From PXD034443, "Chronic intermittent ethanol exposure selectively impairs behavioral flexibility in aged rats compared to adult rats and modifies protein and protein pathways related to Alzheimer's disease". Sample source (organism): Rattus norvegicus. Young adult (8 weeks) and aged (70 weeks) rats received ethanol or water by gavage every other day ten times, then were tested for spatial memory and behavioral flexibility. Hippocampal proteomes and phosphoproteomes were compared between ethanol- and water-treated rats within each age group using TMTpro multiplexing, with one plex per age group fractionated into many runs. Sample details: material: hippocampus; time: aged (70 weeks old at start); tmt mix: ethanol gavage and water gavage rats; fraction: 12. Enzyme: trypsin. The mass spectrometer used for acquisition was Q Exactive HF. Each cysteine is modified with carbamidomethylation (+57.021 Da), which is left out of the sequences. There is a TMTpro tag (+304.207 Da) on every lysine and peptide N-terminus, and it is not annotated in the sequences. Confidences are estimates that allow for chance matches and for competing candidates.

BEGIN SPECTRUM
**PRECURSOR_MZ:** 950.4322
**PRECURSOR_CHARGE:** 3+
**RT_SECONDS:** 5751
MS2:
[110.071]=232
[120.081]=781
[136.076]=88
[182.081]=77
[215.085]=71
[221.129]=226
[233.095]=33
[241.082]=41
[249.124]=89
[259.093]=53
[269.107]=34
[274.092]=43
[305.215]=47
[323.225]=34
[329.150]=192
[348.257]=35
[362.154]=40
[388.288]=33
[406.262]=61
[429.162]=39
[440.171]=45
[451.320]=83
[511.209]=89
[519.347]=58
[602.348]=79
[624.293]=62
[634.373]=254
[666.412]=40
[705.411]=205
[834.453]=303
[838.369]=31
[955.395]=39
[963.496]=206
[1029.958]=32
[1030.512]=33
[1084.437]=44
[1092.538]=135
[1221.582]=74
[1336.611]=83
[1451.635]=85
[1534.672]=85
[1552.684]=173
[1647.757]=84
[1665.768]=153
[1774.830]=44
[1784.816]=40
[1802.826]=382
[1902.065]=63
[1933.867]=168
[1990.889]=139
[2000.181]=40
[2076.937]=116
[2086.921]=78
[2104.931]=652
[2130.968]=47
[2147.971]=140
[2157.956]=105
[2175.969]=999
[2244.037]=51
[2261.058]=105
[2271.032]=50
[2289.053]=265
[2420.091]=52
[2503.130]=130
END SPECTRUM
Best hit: TLDAEEEEDDTIHMGNAIMTFY 99%
Modifications: only the fixed ones | Elemental formula: C116[13C]7H186N26[15N]2O45S2 | Theoretical neutral mass: 2848.2744 Da | Precursor error: +0.1 ppm | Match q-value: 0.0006 | Taxon: Rattus norvegicus | Order taken from the database: none
Ion assignments:
182.08 → y1 +Y
329.15 → y2 +F
406.26 → b1 +T
519.35 → b2 +L
634.37 → b3 +D
705.41 → b4 +A
834.45 → b5 +E
963.50 → b6 +E
1092.54 → b7 +E
1221.58 → b8 +E
1336.61 → b9 +D
1451.64 → b10 +D
1552.68 → b11 +T
1665.77 → b12 +I
1802.83 → b13 +H
1933.87 → b14 +M
1990.89 → b15 +G
2104.93 → b16 +N
2175.97 → b17 +A
2289.05 → b18 +I
2420.09 → b19 +M
1534.67 → b11-H2O
1647.76 → b12-H2O
1784.82 → b13-H2O
2086.92 → b16-H2O
2157.96 → b17-H2O
2271.03 → b18-H2O
2503.13 → b20-H2O
1774.83 → a13
2076.94 → a16
2147.97 → a17
2261.06 → a18
215.09 → int. MT-H2O
221.13 → int. TF-CO
233.10 → int. MT
241.08 → int. EE-H2O
249.12 → int. TF
259.09 → int. EE
269.11 → int. HM
440.17 → int. HMGN
110.07 → Imm-H
120.08 → Imm-F
136.08 → Imm-Y
305.22 → intact tag